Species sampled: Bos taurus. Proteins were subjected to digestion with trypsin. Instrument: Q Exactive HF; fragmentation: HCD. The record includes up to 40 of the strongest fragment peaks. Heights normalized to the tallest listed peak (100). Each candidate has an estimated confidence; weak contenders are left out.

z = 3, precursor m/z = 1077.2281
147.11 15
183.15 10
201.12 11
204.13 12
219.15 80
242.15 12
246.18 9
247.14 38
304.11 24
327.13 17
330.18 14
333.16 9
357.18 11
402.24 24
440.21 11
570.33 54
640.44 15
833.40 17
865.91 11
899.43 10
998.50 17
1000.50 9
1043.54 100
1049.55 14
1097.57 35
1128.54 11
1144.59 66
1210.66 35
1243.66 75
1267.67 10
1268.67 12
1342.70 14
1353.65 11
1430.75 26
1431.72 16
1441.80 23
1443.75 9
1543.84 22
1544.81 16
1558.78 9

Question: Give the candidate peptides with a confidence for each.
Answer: FNAVATAHSVVLGYLQDTVVTPLSQQEDVK, high, 99%

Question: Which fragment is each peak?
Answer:
147.11  y_1
201.12  TV internal
242.15  LQ internal
246.18  y_2
333.16  b_3
357.18  LQD internal
833.40  y_7
899.43  b_9
998.50  b_10
1043.54  y_9
1097.57  b_11
1144.59  y_10
1210.66  b_12
1243.66  y_11
1267.67  b_13
1268.67  b_13 isotope
1342.70  y_12
1430.75  b_14
1443.75  y_13
1543.84  b_15
1558.78  y_14

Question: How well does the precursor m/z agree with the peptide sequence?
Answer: Computed m/z 1077.2295, giving -1.3 ppm error.

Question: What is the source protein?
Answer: Exocyst complex component Sec8 (EXOC4, A6QLD1), residues 350 to 379.